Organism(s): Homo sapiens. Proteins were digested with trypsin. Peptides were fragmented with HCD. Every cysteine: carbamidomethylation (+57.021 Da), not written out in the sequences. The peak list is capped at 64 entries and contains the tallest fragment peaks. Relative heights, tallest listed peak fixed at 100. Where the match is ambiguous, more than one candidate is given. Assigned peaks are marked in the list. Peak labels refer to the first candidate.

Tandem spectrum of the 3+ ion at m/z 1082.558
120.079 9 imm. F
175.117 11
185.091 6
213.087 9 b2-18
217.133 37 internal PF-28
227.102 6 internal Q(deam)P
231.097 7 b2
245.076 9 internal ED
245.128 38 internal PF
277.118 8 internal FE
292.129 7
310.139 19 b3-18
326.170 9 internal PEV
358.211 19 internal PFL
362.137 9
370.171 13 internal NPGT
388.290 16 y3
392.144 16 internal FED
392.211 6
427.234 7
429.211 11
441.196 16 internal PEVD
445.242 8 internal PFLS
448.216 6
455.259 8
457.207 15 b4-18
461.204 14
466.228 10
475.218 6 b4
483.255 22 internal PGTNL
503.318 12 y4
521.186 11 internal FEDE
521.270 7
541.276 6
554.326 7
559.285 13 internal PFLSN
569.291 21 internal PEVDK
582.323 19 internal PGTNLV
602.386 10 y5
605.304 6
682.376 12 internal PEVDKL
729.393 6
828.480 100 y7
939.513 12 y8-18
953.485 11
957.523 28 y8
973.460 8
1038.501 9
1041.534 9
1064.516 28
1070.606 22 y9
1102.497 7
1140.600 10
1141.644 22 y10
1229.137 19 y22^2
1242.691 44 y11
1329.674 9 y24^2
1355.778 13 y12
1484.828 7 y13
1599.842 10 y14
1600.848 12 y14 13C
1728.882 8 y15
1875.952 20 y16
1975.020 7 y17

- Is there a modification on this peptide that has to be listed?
  Yes, report deamidation on Q22.

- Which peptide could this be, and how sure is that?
  ETPFLSNPGTNLVFEDEITALQ(deam)PEVDKLK - very strong

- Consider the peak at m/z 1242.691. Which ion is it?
  You are looking at y11 at m/z 1242.691, which corresponds to the last 11 residues (TALQPEVDKLK), charge 1+.

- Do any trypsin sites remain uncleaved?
  1 left uncut: after K27.

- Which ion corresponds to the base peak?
  Ion: y7. m/z: 828.480. Corresponds to the last 7 residues (PEVDKLK), charge 1+.

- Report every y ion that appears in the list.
  y3, y4, y5, y7, y8, y9, y10, y11, y12, y13, y14, y15, y16, y17, y22 and y24.